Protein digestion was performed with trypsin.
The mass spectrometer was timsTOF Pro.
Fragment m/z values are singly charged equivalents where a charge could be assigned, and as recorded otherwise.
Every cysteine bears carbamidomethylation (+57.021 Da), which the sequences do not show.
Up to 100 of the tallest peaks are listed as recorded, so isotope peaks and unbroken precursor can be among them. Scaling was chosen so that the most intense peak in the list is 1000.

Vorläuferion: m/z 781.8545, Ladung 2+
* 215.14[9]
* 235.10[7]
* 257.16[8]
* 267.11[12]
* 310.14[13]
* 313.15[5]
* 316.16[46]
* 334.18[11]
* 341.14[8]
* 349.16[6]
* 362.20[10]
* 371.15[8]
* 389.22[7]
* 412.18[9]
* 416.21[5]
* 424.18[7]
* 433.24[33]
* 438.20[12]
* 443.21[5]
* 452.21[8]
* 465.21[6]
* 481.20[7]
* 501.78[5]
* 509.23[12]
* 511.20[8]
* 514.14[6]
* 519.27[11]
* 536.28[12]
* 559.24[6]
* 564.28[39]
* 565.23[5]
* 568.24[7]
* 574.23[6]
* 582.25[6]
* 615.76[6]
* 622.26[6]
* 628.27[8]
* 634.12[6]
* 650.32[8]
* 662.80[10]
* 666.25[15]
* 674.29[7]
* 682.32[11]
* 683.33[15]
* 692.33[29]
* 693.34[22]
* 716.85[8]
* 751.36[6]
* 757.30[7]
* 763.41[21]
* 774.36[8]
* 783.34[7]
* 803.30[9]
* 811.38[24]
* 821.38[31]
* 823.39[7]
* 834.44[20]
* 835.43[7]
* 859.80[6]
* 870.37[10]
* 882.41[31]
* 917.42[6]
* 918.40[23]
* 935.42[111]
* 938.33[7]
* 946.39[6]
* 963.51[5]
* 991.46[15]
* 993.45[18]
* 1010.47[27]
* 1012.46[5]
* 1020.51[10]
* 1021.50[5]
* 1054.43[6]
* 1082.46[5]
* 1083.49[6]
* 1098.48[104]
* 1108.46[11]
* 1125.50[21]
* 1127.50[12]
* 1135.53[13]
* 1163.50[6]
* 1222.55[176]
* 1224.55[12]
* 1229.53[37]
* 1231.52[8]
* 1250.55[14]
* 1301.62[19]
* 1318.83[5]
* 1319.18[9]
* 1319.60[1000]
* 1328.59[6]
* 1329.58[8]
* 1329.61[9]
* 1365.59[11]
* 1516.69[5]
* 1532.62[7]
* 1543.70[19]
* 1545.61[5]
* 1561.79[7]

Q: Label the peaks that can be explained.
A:
m/z 935.42: y8
m/z 1098.48: y9
m/z 316.16: b3-18
m/z 564.28: y5
m/z 1229.53: y10
m/z 433.24: y4
m/z 821.38: y7
m/z 918.40: y8-17
m/z 334.18: b3
m/z 1329.58: y11 13C
m/z 257.16: y2-18
m/z 628.27: b5
m/z 235.10: b2
m/z 917.42: y8-18
m/z 1328.59: y11
m/z 416.21: y4-17

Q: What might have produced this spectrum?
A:
- FSVMYNEQMASQK 0.99